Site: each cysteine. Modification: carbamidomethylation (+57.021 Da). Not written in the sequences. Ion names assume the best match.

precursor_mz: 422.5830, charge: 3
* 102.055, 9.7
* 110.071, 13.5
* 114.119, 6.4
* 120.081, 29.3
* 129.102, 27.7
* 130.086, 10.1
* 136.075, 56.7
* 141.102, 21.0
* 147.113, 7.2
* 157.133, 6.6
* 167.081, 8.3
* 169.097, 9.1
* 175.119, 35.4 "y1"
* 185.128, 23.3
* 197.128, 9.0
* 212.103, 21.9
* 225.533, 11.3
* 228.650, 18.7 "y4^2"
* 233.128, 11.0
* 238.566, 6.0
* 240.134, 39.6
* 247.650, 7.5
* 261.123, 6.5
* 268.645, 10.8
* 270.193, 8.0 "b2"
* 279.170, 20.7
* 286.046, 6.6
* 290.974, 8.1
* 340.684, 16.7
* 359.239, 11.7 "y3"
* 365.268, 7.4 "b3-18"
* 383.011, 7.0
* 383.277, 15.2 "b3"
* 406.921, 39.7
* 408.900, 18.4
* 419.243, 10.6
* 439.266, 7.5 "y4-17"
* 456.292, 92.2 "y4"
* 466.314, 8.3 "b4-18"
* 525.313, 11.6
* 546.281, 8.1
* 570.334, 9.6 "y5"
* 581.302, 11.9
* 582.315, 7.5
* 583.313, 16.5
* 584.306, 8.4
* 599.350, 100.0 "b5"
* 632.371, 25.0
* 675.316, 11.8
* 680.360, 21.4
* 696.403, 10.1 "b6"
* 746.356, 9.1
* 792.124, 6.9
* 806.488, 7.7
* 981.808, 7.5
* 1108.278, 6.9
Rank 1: RLLTDPNPALR
Confidence: 0.99
Also possible: n/a
Modifications: none; Chemical formula: C55H96N18O16; Theoretical neutral mass: 1264.7252 Da; Matched intensity: 34%; Backbone bonds with an ion: 7 of 10; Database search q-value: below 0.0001; Residues whose order the peaks leave open: R1-L2, T4-D5, A9-L10

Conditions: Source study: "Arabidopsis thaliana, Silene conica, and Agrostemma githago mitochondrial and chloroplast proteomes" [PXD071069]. Digestion protease: trypsin. Setup: Q Exactive HF, HCD.